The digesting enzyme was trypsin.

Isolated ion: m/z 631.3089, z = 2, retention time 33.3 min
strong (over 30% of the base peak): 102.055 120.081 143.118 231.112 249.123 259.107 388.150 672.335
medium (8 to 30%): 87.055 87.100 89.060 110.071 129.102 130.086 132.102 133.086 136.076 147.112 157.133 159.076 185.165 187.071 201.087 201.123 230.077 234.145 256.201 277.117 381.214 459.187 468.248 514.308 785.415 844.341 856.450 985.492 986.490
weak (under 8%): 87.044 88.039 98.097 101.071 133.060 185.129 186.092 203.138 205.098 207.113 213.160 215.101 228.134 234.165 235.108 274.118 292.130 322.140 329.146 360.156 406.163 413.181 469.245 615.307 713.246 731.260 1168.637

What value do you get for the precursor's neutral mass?
1260.603 Da = 2 × (m/z − 1.00728).

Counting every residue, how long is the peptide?
Residue count: 11.

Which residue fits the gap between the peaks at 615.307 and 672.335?
The gap comes to 57.028. The residue that fits is glycine (G), residue mass 57.021.

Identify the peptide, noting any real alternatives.
EFEALGFSFSK 0.99

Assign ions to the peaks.
102.06,a1
120.08,imm. F
129.10,y1-18
130.09,y1-17
147.11,y1
157.13,AL-28 internal
185.13,AL internal
201.09,EA internal
205.10,GF internal
207.11,FS-28 internal
234.15,y2
235.11,FS internal
249.12,a2
259.11,b2-18
274.12,GFS-18 internal
277.12,b2
292.13,GFS internal
322.14,SFS internal
381.21,y3
388.15,b3-18
406.16,b3
459.19,b4-18
468.25,y4
615.31,y5
672.34,y6
785.42,y7
856.45,y8
985.49,y9
986.49,y9 M+1